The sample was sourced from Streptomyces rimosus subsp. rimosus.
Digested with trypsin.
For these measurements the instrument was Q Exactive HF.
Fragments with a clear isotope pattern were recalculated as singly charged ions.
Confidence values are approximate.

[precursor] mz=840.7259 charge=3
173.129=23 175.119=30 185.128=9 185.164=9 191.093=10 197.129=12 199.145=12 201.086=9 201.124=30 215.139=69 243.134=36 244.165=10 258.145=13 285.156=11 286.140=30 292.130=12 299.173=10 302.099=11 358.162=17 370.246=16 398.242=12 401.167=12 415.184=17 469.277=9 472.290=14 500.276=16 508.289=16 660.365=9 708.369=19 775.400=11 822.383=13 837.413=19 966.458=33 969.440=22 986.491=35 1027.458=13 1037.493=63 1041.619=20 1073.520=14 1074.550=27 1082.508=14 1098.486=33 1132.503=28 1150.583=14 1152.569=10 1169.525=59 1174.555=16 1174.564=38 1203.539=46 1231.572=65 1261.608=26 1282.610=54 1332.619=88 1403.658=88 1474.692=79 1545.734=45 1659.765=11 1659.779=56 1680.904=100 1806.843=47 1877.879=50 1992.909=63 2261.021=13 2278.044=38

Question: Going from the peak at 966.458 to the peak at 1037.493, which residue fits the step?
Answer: The two peaks differ by 71.035; this matches alanine (A), residue mass 71.037.

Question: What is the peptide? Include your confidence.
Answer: LEDGLDAFNAAATGHAEEAEFSVR
How sure: confident

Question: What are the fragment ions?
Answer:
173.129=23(n/a) 175.119=30(y1) 185.128=9(n/a) 185.164=9(n/a) 191.093=10(n/a) 197.129=12(n/a) 199.145=12(n/a) 201.086=9(internal AE) 201.124=30(n/a) 215.139=69(a2) 243.134=36(b2) 244.165=10(n/a) 258.145=13(n/a) 285.156=11(n/a) 286.140=30(internal DGL) 292.130=12(n/a) 299.173=10(n/a) 302.099=11(internal EDG) 358.162=17(b3) 370.246=16(n/a) 398.242=12(n/a) 401.167=12(internal DGLD) 415.184=17(b4) 469.277=9(n/a) 472.290=14(n/a) 500.276=16(n/a) 508.289=16(y4) 660.365=9(n/a) 708.369=19(y6) 775.400=11(n/a) 822.383=13(n/a) 837.413=19(y7) 966.458=33(y8) 969.440=22(n/a) 986.491=35(n/a) 1027.458=13(n/a) 1037.493=63(y9) 1041.619=20(n/a) 1073.520=14(n/a) 1074.550=27(n/a) 1082.508=14(n/a) 1098.486=33(n/a) 1132.503=28(n/a) 1150.583=14(n/a) 1152.569=10(n/a) 1169.525=59(n/a) 1174.555=16(y10) 1174.564=38(n/a) 1203.539=46(n/a) 1231.572=65(y11) 1261.608=26(n/a) 1282.610=54(n/a) 1332.619=88(y12) 1403.658=88(y13) 1474.692=79(y14) 1545.734=45(y15) 1659.765=11(n/a) 1659.779=56(y16) 1680.904=100(n/a) 1806.843=47(y17) 1877.879=50(y18) 1992.909=63(y19) 2261.021=13(y22-NH3) 2278.044=38(y22)